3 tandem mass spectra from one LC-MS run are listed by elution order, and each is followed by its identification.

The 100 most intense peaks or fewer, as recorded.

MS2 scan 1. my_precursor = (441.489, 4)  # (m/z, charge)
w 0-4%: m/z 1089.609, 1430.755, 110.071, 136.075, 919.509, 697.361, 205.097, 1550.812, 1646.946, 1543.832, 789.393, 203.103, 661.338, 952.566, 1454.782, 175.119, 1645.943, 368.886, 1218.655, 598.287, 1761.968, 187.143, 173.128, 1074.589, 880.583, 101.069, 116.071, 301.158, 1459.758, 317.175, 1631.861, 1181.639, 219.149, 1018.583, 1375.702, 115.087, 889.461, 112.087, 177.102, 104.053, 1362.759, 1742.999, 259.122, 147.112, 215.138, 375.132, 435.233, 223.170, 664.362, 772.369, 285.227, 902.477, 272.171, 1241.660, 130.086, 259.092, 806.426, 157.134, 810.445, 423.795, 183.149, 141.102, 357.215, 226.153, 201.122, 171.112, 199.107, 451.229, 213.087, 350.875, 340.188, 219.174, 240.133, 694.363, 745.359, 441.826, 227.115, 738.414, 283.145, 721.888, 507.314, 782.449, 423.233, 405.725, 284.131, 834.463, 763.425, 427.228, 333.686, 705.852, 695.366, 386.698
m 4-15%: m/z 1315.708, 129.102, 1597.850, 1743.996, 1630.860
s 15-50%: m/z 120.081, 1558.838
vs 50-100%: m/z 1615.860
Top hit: FGSRPEAVIQSRYPR (99%)
Mods: none | Cleavages seen: 11 of 14
Identified fragments:
y1 175.119
y2 272.171
y3 435.233
y6 806.426
y7 919.509
y8 1018.583
y9 1089.609
y10 1218.655
y11 1315.708
y13 1558.838
y14 1615.860
b2 205.097
b7 745.359
y5-NH3 661.338
y6-NH3 789.393
y7-NH3 902.477
y12-NH3 1454.782
y14-H2O 1597.850
a2 177.102
int(AV) 171.112
int(GSR) 301.158
immonium R-NH3 112.087
immonium F 120.081
immonium Y 136.075

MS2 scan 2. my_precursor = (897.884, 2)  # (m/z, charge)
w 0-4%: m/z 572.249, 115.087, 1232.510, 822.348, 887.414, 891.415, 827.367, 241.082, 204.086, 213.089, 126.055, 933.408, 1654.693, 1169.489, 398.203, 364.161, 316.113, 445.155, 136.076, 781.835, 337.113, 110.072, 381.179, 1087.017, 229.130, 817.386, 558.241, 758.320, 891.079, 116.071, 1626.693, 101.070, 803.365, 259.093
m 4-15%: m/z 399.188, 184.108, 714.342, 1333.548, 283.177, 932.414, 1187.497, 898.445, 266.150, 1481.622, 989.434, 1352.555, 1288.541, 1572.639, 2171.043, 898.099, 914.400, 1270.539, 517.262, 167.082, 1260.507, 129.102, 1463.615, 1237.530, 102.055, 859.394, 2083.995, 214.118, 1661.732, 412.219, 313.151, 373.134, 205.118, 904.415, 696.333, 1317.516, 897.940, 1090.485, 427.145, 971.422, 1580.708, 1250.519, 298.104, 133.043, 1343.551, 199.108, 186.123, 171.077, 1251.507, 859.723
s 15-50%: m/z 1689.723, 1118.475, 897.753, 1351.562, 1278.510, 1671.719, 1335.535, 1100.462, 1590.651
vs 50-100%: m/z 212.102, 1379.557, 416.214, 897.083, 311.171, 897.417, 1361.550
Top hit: EGEEIRMSGEC(+57.02)TPNVS (98%)
Mods: carbamidomethylation on C11 | Cleavages seen: 11 of 15
Identified fragments:
y2 205.118
y4 416.214
y5 517.262
y11 1237.530
b3 316.113
b4 445.155
b5 558.241
b6 714.342
b8 932.414
b9 989.434
b10 1118.475
b11 1278.510
b12 1379.557
b14 1590.651
b15 1689.723
y4-H2O 398.203
y4-NH3 399.188
b3-H2O 298.104
b4-H2O 427.145
b6-H2O 696.333
b7-H2O 827.367
b8-H2O 914.400
b9-H2O 971.422
b10-H2O 1100.462
b11-H2O 1260.507
b12-H2O 1361.550
b14-H2O 1572.639
b15-H2O 1671.719
a1 102.055
a8 904.415
a10 1090.485
a11 1250.519
a12 1351.562
a15 1661.732
int(PN-CO) 184.108
int(NV-CO) 186.123
int(TP) 199.108
int(PN) 212.102
int(NV) 214.118
int(EE-H2O) 241.082
int(EE) 259.093
int(PNV) 311.171
int(TPN) 313.151
int(TPNV) 412.219
immonium C(cam) 133.043
a12 isotope 1352.555

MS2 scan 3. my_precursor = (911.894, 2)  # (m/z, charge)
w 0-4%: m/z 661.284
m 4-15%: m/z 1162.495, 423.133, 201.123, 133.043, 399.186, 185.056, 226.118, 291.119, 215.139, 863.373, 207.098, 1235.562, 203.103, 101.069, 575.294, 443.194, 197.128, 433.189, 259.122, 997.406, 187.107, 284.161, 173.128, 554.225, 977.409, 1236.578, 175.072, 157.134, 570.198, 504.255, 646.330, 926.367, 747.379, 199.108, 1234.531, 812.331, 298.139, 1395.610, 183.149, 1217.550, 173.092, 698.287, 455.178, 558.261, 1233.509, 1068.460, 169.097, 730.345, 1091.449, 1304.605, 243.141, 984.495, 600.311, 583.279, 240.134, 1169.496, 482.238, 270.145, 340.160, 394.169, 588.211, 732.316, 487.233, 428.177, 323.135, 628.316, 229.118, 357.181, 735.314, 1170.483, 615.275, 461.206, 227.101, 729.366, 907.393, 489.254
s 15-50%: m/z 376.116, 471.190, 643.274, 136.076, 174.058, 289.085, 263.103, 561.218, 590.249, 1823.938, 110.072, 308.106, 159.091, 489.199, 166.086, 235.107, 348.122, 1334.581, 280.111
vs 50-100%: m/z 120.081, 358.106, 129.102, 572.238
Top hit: (+42.01)-MDSLTAANNKFC(+57.02)FDF (99%)
Mods: acetylation on the N-terminus and carbamidomethylation on C12 | Cleavages seen: 12 of 14
Identified fragments:
y1 166.086
y3 428.177
y4 588.211
y6 863.373
y7 977.409
y8 1091.449
y9 1162.495
y11 1334.581
b1 174.058
b2 289.085
b3 376.116
b4 489.199
b5 590.249
b6 661.284
b7 732.316
b11 1235.562
b12 1395.610
y2-H2O 263.103
y4-H2O 570.198
b3-H2O 358.106
b4-H2O 471.190
b5-H2O 572.238
b6-H2O 643.274
b11-H2O 1217.550
a3 348.122
a4 461.206
int(TA) 173.092
int(SL-CO) 173.128
int(LT-H2O) 197.128
int(SL) 201.123
int(LT) 215.139
int(FC(+57.02)-CO) 280.111
int(FC(+57.02)) 308.106
int(C(+57.02)FD) 423.133
int(NNKF) 504.255
immonium F 120.081
immonium C(cam) 133.043

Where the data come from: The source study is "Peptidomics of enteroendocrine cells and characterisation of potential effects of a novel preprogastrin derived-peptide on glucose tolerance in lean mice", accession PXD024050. Source organism: Mus musculus. Digestion: none; peptides measured without protease treatment. The data come from Q Exactive.